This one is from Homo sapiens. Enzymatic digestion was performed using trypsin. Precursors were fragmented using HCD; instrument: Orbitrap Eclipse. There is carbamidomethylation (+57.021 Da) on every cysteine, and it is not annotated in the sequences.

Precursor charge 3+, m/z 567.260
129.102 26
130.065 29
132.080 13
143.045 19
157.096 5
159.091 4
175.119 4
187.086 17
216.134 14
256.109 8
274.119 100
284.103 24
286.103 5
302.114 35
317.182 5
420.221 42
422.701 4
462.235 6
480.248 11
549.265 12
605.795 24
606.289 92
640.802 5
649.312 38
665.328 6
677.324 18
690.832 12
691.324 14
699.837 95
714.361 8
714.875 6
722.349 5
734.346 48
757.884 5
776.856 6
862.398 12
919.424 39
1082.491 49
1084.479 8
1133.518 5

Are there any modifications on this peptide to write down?
None.

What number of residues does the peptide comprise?
Its length is 16 residues.

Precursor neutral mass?
1698.758 Da, found by subtracting 1.00728 from the m/z and multiplying the difference by 3.

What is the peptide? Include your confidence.
DWTSKYGQGAGEGSTR
Reliability: 99%

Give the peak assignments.
159.09 Imm-W, 175.12 y1, 216.13 internal-SK, 274.12 a2, 284.10 b2-H2O, 302.11 b2, 317.18 internal-TSK, 420.22 y4, 422.70 y9-H2O 2+, 480.25 internal-TSKY, 549.27 y5, 605.80 y12 2+, 606.29 y6, 640.80 y13-NH3 2+, 649.31 y13 2+, 677.32 y7, 690.83 y14-H2O 2+, 691.32 y14-NH3 2+, 699.84 y14 2+, 734.35 y8, 862.40 y9, 919.42 y10, 1082.49 y11

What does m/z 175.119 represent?
Ion y1 is the peak at m/z 175.119: the last residue (R), charge 1+.

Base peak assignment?
m/z: 274.119 | Ion: a2 | Description: the first 2 residues (DW), charge 1+, minus CO

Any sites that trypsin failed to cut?
After K5; 1 in total.